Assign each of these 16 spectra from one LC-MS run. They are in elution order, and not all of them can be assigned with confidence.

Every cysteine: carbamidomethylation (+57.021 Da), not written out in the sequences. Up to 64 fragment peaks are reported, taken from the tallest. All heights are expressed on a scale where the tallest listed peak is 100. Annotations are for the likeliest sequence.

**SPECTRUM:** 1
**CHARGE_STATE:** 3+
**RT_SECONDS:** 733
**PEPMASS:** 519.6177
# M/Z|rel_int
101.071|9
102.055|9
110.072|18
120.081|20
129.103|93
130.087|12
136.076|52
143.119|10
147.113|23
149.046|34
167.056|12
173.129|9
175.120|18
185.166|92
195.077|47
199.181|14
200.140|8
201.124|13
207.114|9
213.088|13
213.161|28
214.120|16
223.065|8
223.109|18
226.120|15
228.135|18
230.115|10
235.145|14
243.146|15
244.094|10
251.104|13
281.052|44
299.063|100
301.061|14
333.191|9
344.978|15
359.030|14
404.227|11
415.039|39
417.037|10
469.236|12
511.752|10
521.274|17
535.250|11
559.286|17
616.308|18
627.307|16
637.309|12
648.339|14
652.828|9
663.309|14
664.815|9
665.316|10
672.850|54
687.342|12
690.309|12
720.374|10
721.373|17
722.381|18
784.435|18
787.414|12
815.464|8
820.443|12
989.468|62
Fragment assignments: y1 +R = 175.120; y4 +SAA = 404.227; y7 +GSD = 663.309; y10 +PTQ = 989.468; y11(2+) +K = 559.286; y12(2+) +N = 616.308; y13(2+) +I = 672.850; y14(2+) +V = 722.381; b2 +LV = 213.161; a2 = 185.166; int SAA = 230.115; immonium Q = 101.071
Putative peptide: LVINKPTQGSDSAAR
Chance of being right: 99%
Runners-up: none found
Error: -0.4 ppm | Bonds covered: 8 of 14

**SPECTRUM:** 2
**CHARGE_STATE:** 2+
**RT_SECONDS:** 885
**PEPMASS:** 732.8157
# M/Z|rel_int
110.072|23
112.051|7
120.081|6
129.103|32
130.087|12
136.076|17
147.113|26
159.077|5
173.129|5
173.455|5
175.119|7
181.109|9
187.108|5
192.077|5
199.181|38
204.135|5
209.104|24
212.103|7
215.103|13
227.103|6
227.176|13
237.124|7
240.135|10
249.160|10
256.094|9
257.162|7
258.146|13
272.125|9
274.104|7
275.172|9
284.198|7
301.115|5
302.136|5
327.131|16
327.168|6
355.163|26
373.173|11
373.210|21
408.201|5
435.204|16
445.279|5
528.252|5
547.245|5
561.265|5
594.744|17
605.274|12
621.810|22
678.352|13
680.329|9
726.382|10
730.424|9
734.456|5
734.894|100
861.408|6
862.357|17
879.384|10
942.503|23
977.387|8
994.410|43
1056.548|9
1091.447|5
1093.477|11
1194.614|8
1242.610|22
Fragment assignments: y1 +K = 147.113; y2 +G = 204.135; y6 = 605.274; y8 +PC = 862.357; y9 +D = 977.387; y11(2+) +PN = 594.744; y1-18 = 129.103; y1-17 = 130.087; y2-17 = 187.108; a2 = 249.160; immonium Y = 136.076
Putative peptide: IYPNDPCPCGSGK
Chance of being right: 99%
Runners-up: none found
Error: -0.3 ppm | Bonds covered: 6 of 12

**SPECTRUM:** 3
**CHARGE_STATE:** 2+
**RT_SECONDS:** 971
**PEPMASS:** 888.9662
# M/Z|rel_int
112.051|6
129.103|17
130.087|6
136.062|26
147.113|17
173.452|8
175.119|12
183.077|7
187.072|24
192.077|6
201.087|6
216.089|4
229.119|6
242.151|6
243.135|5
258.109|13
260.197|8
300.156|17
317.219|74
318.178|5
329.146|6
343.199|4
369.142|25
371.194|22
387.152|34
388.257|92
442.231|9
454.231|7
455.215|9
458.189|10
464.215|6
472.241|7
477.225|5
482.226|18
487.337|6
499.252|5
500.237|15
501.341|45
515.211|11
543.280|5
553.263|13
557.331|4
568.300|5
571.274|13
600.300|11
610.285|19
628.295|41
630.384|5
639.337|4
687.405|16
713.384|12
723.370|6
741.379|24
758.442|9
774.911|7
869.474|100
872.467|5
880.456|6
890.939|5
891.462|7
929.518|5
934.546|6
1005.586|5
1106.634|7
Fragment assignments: y1 +R = 175.119; y4 +LAK = 487.337; y8 = 934.546; y9 +A = 1005.586; y10 +T = 1106.634; y15(2+) = 774.911; b2 +VE = 229.119; b3 +A = 300.156; p-17(2+) = 880.456
Putative peptide: VEAENGATAGKFDLAKR
Chance of being right: 90%
Runners-up: none found
Error: +0.7 ppm | Bonds covered: 7 of 16

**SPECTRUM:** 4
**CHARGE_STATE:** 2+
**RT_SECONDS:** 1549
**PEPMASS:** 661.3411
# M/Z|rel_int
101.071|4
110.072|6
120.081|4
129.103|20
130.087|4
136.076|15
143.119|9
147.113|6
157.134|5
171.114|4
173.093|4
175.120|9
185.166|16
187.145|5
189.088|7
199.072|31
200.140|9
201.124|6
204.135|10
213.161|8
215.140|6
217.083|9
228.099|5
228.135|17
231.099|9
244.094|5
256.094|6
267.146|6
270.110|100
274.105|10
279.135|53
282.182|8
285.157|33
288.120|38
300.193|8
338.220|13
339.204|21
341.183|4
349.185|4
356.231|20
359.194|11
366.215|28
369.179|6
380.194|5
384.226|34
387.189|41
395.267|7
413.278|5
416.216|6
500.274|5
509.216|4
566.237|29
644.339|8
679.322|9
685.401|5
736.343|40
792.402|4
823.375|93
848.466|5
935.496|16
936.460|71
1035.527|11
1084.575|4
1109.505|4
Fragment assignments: y1 +K = 147.113; y2 +G = 204.135; y4 +PD = 416.216; y6 +LR = 685.401; y7 +Y = 848.466; y8 +S = 935.496; b3 +DGT = 274.105; b4 +L = 387.189; y1-18 = 129.103; y1-17 = 130.087; b3-18 = 256.094; b4-18 = 369.179; a4 = 359.194; immonium Y = 136.076
Putative peptide: DGTLSYLRPDGK
Chance of being right: 85%
Runners-up: DTGLSYLRPDGK (5%)
Error: +0.2 ppm | Bonds covered: 7 of 11
Further peaks fit a co-eluting peptide: DTAVISGIGCSSR, 2+, precursor 661.82. Ions: y1 = 175.120; b2 = 217.083; b3 = 288.120; y3 = 349.185; b5 = 500.274; y4 = 509.216; y5 = 566.237; y6 = 679.322; y7 = 736.343; y8 = 823.375; y9 = 936.460; y10 = 1035.527

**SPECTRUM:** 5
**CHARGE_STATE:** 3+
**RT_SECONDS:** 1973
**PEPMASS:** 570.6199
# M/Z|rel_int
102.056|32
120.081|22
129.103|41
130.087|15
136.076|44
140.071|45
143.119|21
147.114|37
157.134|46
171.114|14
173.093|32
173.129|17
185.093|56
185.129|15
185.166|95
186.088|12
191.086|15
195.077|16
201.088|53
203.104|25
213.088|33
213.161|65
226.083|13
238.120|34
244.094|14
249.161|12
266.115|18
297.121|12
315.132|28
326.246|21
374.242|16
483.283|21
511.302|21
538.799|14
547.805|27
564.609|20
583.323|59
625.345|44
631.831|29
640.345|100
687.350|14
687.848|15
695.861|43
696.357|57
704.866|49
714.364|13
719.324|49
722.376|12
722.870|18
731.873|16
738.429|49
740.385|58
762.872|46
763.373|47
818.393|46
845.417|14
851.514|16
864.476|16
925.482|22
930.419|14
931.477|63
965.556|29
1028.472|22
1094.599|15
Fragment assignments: y1 +K = 147.114; y3 +NL = 374.242; y4 +H = 511.302; y5 +N = 625.345; y6 +L = 738.429; y7 +L = 851.514; y8 +N = 965.556; y8(2+) = 483.283; y9 +E = 1094.599; y9(2+) = 547.805; y10(2+) +A = 583.323; y11(2+) +N = 640.345; y12(2+) +E = 704.866; y13(2+) +A = 740.385; y1-18 = 129.103; y1-17 = 130.087; y9-18(2+) = 538.799; y11-17(2+) = 631.831; y12-18(2+) = 695.861; y12-17(2+) = 696.357; y13-17(2+) = 731.873; b2-18 = 213.088; a1 = 102.056; a2 = 203.104; int TA = 173.093; int NA = 186.088; int AE = 201.088; int EN-18 = 226.083; int EN = 244.094; int AEN-18 = 297.121; int AEN = 315.132
Putative peptide: ETAENAENLLNHNLK
Chance of being right: 99%
Runners-up: none found
Error: -0.1 ppm | Bonds covered: 12 of 14

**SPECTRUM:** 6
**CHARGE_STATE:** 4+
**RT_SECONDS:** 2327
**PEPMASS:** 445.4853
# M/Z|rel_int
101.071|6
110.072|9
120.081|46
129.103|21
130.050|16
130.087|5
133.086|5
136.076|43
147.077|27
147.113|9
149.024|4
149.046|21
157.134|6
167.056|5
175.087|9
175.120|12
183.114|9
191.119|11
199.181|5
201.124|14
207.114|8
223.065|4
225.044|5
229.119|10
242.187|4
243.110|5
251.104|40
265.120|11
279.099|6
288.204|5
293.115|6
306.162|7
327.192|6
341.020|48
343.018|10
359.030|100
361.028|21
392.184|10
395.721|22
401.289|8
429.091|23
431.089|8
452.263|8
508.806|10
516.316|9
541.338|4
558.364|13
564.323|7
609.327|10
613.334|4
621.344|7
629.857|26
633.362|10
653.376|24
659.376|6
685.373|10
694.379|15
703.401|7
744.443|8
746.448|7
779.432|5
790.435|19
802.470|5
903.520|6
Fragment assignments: y1 +R = 175.120; y2 +L = 288.204; y3 +I = 401.289; y4 +D = 516.316; y5 +H = 653.376; y5(2+) = 327.192; y6 +H = 790.435; y6(2+) = 395.721; y7 +I = 903.520; y7(2+) = 452.263; y8(2+) +L = 508.806; y11(2+) +GGQ = 629.857; y12(2+) +E = 694.379; b2 +LD = 229.119; b3 +Y = 392.184; y9-17(2+) = 564.323; y11-17(2+) = 621.344; y12-18(2+) = 685.373; a2 = 201.124; int GGQ = 243.110; immonium Q = 101.071; immonium H = 110.072; immonium Y = 136.076
Putative peptide: LDYEGGQLIHHDILR
Chance of being right: 99%
Runners-up: none found
Error: +0.5 ppm | Bonds covered: 11 of 14

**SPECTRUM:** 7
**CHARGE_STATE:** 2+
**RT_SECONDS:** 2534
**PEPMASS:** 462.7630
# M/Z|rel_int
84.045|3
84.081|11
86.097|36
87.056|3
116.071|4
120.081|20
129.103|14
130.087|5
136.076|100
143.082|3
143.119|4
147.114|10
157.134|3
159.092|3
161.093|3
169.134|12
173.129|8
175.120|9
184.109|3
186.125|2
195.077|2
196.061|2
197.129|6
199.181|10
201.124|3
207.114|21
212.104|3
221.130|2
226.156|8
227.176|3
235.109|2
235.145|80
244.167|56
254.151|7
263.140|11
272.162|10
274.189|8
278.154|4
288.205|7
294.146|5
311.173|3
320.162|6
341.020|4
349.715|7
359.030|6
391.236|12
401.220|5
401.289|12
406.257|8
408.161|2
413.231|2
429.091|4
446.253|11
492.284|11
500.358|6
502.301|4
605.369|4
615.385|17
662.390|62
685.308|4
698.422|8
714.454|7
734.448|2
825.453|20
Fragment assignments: y1 +K = 147.114; y2 +P = 244.167; y3 +F = 391.236; y4 +T = 492.284; y5 +I = 605.369; y6 +G = 662.390; y7 +Y = 825.453; y7(2+) = 413.231; b2 +VY = 263.140; b3 +G = 320.162; y1-18 = 129.103; y1-17 = 130.087; y2-18 = 226.156; a2 = 235.145; int GIT-18 = 254.151; int GIT = 272.162; immonium K-17 = 84.081; immonium L/I = 86.097; immonium F = 120.081; immonium Y = 136.076
Putative peptide: VYGITFPK
Chance of being right: 99%
Runners-up: none found
Error: -0.2 ppm | Bonds covered: 7 of 7

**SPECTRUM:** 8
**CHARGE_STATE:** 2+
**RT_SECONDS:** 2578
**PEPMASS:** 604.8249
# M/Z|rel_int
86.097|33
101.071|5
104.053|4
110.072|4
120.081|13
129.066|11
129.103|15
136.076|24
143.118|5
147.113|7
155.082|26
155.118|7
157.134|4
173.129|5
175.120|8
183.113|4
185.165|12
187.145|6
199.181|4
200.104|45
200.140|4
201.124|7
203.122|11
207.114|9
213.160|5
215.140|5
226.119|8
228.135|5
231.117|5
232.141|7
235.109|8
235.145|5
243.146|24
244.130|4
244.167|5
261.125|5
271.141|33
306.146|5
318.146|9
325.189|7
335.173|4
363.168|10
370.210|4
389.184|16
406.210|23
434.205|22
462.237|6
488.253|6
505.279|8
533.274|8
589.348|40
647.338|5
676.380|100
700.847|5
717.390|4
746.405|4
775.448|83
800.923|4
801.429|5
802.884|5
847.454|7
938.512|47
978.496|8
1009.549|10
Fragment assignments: y1 +R = 175.120; y2 +G = 232.141; y5 +PFL = 589.348; y6 +S = 676.380; y7 +V = 775.448; y8 +Y = 938.512; y9 +A = 1009.549; y9(2+) = 505.279; b2 +AG = 129.066; b3 +A = 200.104; b4 +A = 271.141; b5 +Y = 434.205; b6 +V = 533.274; a2 = 101.071; a4 = 243.146; a5 = 406.210; int AY-28 = 207.114; int AY = 235.109; int AAY = 306.146; int GAAY = 363.168; immonium L/I = 86.097; immonium F = 120.081; immonium Y = 136.076
Putative peptide: AGAAYVSPFLGR
Chance of being right: 99%
Runners-up: none found
Error: +0.2 ppm | Bonds covered: 8 of 11

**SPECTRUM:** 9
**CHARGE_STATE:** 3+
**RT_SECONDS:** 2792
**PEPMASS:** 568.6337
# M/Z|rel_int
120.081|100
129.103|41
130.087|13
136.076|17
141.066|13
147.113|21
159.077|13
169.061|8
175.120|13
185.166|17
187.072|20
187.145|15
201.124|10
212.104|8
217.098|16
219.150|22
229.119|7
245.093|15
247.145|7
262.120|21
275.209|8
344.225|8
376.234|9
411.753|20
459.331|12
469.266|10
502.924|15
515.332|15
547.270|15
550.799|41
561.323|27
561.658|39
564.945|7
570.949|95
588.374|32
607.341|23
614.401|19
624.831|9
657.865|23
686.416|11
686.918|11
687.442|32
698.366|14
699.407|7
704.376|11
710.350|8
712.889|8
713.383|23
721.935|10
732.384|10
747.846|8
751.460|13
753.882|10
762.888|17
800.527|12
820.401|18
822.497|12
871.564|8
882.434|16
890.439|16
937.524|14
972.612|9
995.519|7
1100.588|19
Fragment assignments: y1 +R = 175.120; y4 +NLL = 515.332; y5 +V = 614.401; y6 +H = 751.460; y6(2+) = 376.234; y7 +A = 822.497; y7(2+) = 411.753; y8 +D = 937.524; y8(2+) = 469.266; y9 +Y = 1100.588; y9(2+) = 550.799; y10(2+) +I = 607.341; y11(2+) +T = 657.865; b2 +FN = 262.120; y12-18(2+) = 712.889; y12-17(2+) = 713.383; b2-17 = 245.093; immonium F = 120.081; immonium Y = 136.076
Putative peptide: FNQTIYDAHVNLLR
Chance of being right: 90%
Runners-up: FNQTLYDAHVNLLR (10%)
Error: +0.1 ppm | Bonds covered: 10 of 13

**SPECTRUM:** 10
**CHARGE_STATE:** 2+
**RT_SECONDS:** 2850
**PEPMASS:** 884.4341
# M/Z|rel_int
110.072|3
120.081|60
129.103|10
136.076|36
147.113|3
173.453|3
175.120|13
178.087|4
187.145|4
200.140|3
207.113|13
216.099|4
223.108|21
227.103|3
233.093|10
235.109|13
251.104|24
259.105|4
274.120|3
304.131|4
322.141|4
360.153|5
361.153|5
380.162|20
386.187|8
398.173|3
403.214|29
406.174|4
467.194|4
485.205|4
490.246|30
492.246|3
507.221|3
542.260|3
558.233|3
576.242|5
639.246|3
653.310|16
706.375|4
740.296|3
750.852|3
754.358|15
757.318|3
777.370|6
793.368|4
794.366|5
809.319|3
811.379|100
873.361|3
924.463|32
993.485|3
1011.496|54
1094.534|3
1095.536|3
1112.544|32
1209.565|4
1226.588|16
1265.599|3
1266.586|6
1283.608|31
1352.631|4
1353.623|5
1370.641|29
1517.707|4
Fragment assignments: y1 +K = 147.113; y7 = 706.375; y14(2+) = 777.370; y1-18 = 129.103; a2 = 187.145; immonium Y = 136.076
Putative peptide: ITPEDYETISSLSANK
Chance of being right: 60%
Runners-up: none found
Further peaks fit a co-eluting peptide: YSFSGNTSIGTYSPMR, 2+, precursor 884.40. Ions: y1 = 175.120; b2 = 251.104; b3 = 398.173; y3 = 403.214; b4 = 485.205; y4 = 490.246; y5 = 653.310; y6 = 754.358; b7 = 757.318; y7 = 811.379; y8 = 924.463; y9 = 1011.496; y10 = 1112.544; y11 = 1226.588; y12 = 1283.608; y13 = 1370.641; y14 = 1517.707

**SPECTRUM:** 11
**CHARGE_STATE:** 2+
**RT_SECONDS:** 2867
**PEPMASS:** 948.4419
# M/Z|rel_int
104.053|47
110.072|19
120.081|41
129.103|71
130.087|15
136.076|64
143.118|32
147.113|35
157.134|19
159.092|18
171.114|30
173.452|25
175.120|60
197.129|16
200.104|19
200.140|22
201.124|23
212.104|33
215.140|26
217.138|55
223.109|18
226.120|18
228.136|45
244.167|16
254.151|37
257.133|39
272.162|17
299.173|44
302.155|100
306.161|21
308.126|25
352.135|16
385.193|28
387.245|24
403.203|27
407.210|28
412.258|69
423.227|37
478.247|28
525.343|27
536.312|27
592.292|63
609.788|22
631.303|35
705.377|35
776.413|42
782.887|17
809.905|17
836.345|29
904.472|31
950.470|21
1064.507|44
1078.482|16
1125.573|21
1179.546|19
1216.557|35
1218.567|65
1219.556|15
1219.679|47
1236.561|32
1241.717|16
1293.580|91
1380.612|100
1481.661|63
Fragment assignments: y1 +R = 175.120; y2 +M = 306.161; y3 +T = 407.210; y4 +A = 478.247; y5 +N = 592.292; y6 +L = 705.377; y7 +A = 776.413; y8 +Q = 904.472; y9 +C = 1064.507; y11 +GD = 1236.561; y12 +G = 1293.580; y13 +S = 1380.612; y14 +T = 1481.661; b2 +IG = 171.114; b3 +M = 302.155; a2 = 143.118; int ALN = 299.173; int GMLT = 403.203; immonium M = 104.053
Putative peptide: IGMLTSGGDCQALNATMR
Chance of being right: 99%
Runners-up: none found
Error: -0.4 ppm | Bonds covered: 15 of 17

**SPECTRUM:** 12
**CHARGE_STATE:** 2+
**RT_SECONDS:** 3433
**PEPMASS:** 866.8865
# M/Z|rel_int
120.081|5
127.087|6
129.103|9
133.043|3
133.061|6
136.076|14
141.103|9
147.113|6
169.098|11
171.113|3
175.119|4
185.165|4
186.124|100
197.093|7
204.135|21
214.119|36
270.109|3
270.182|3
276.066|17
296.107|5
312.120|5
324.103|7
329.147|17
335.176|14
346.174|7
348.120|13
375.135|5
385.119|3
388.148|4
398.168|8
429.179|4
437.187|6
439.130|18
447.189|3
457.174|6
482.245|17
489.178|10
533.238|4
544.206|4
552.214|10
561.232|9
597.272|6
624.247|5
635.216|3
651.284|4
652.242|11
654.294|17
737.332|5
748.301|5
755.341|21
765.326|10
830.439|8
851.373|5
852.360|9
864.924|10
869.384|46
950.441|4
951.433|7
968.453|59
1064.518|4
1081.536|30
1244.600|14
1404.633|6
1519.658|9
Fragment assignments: y1 +K = 147.113; y2 +G = 204.135; y3 +M = 335.176; y4 +F = 482.245; y5 +D = 597.272; y6 +G = 654.294; y7 +T = 755.341; y8 +N = 869.384; y9 +V = 968.453; y10 +I = 1081.536; y11 +Y = 1244.600; y12 +C = 1404.633; y13 +D = 1519.658; b2 +NV = 214.119; b3 +D = 329.147; b4 +C = 489.178; b5 +Y = 652.242; b6 +I = 765.326; y1-18 = 129.103; y7-18 = 737.332; y8-18 = 851.373; y8-17 = 852.360; y9-18 = 950.441; y9-17 = 951.433; y10-17 = 1064.518; b2-17 = 197.093; b3-17 = 312.120; b5-17 = 635.216; b6-17 = 748.301; a2 = 186.124; a5 = 624.247; int DC = 276.066; int CY-28 = 296.107; int CY = 324.103; int VDC = 375.135; int NTGD = 388.148; int CYI = 437.187; int DCY = 439.130; int DCYI = 552.214; immonium F = 120.081; immonium C(cam) = 133.043; immonium Y = 136.076
Putative peptide: NVDCYIVNTGDFMGK
Chance of being right: 99%
Runners-up: none found
Error: -0.7 ppm | Bonds covered: 13 of 14

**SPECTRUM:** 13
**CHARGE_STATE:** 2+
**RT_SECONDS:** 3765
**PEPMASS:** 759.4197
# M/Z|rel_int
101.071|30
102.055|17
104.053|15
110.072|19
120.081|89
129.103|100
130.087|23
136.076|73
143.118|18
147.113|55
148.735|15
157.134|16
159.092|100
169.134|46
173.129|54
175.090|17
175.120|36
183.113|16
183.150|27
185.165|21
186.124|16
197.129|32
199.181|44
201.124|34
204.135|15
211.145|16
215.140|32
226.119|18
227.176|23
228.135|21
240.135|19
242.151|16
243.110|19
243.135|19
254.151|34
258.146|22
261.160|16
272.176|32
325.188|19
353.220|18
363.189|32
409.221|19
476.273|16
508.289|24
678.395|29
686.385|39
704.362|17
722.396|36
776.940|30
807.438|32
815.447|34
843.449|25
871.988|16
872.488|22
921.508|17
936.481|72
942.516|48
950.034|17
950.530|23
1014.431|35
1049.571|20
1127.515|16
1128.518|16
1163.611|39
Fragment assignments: y1 +R = 175.120; y3 +FS = 409.221; y4 +V = 508.289; y6 +GI = 678.395; y7 +E = 807.438; y8 +E = 936.481; y9 +I = 1049.571; y10 +N = 1163.611; b2 +LL = 227.176; a2 = 199.181; immonium Q = 101.071; immonium E = 102.055; immonium F = 120.081
Putative peptide: LLQNIEEGIVFSR
Chance of being right: 99%
Runners-up: none found
Error: -0.1 ppm | Bonds covered: 9 of 12
Further peaks fit a co-eluting peptide: KIEELTEVPVGVISVGPDRTQTVIISEK, 4+, precursor 759.93. Ions: y1 = 147.113; y3 = 363.189; y4 = 476.273; b7 = 843.449; b8 = 942.516

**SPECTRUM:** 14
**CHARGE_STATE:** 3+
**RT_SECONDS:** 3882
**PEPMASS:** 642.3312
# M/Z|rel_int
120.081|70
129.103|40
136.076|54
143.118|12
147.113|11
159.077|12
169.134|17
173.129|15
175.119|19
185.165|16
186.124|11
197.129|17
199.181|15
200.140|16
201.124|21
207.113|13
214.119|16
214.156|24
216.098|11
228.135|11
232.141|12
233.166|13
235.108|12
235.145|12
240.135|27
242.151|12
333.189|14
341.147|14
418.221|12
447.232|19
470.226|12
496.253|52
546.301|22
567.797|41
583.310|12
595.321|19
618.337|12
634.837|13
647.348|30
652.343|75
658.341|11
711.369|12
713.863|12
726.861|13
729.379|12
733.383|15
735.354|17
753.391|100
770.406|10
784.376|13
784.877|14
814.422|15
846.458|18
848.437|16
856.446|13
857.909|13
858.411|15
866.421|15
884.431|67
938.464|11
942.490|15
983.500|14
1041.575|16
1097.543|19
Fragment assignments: y1 +R = 175.119; y2 +G = 232.141; y3 +T = 333.189; y4 +Y = 496.253; y5 +V = 595.321; y6 +G = 652.343; y7 +T = 753.391; y8 +M = 884.431; y9 +V = 983.500; y10 +N = 1097.543; b2 +GT = 159.077; b7 = 658.341; b8 +A = 729.379; b10 +VN = 942.490; y8-18 = 866.421; b3-18 = 240.135; b5-18 = 470.226; b6-18 = 583.310; b8-18 = 711.369; int TV-28 = 173.129; int VN-28 = 186.124; int TV = 201.124; int VN = 214.119; int GAV = 228.135; int LGA = 242.151; immonium Y = 136.076
Putative peptide: GTVTELGAVNVMTGVYTGR
Chance of being right: 99%
Runners-up: none found
Error: -0.3 ppm | Bonds covered: 13 of 18

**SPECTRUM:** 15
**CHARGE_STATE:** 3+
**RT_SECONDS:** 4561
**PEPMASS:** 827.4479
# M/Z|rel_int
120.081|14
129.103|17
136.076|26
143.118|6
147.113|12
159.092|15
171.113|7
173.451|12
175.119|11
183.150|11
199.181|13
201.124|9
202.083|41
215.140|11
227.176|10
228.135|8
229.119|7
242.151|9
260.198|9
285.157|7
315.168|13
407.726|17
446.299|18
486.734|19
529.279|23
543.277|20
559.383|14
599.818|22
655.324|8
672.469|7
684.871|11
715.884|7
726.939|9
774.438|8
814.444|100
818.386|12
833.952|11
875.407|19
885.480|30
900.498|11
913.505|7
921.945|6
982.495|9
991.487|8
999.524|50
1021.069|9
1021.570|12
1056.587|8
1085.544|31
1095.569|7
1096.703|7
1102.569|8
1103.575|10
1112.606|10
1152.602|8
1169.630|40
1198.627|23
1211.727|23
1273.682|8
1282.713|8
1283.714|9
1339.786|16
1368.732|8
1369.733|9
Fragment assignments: y1 +R = 175.119; y7 = 814.444; y7(2+) = 407.726; y8 +A = 885.480; y9 +N = 999.524; y10 +L = 1112.606; y11 +G = 1169.630; y12 +L = 1282.713; b2 +LG = 171.113; b6 = 655.324; b7 +Y = 818.386; b8 +G = 875.407; b9(2+) +P = 486.734; b10 +I = 1085.544; b10(2+) = 543.277; b11 +L = 1198.627; b11(2+) = 599.818; b13 +LG = 1368.732; b13(2+) = 684.871; b16(2+) +LNA = 833.952; y9-17 = 982.495; y11-17 = 1152.602; a2 = 143.118; int IL-28 = 199.181; int LS = 201.124; int IL = 227.176; int LN = 228.135; int DL = 229.119; int GLN = 285.157; immonium F = 120.081; immonium Y = 136.076; y12 M+1 = 1283.714; b13 M+1 = 1369.733
Putative peptide: LGHFEAYGPILLGLNAPINDLSR
Chance of being right: 99%
Runners-up: none found
Error: -0.2 ppm | Bonds covered: 13 of 22

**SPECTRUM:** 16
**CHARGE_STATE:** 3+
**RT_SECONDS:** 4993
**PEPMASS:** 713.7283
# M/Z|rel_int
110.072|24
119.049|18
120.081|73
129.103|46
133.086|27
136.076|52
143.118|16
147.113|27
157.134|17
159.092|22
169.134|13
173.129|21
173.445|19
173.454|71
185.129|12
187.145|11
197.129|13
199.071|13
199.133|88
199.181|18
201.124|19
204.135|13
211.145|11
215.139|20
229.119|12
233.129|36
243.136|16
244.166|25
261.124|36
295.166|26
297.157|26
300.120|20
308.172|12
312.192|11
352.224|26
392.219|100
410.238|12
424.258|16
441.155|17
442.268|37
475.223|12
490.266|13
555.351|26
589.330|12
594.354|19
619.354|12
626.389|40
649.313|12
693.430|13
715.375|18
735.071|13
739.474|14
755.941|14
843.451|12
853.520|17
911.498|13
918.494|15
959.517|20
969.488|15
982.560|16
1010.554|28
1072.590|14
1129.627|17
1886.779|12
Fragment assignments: y1 +K = 147.113; y2 +P = 244.166; y4 +PT = 442.268; y5 +L = 555.351; y6 +A = 626.389; y7 +L = 739.474; y8 +N = 853.520; y9 +E = 982.560; y10 +F = 1129.627; b10 = 1010.554; y1-18 = 129.103; y4-18 = 424.258; b2-18 = 199.071; b3-18 = 300.120; int PAQ = 297.157; int LPT = 312.192; int PAQI = 410.238; immonium F = 120.081
Putative peptide: DTTPAQILAVFENLALPTPK
Chance of being right: 99%
Runners-up: none found
Error: +0.4 ppm | Bonds covered: 9 of 19

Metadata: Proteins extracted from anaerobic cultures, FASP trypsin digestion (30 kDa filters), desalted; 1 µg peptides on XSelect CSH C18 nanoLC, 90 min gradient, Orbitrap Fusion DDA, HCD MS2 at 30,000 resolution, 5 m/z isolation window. Enzymatic digestion was performed using trypsin. For these measurements the instrument was Orbitrap Fusion Lumos and fragmentation was done by HCD.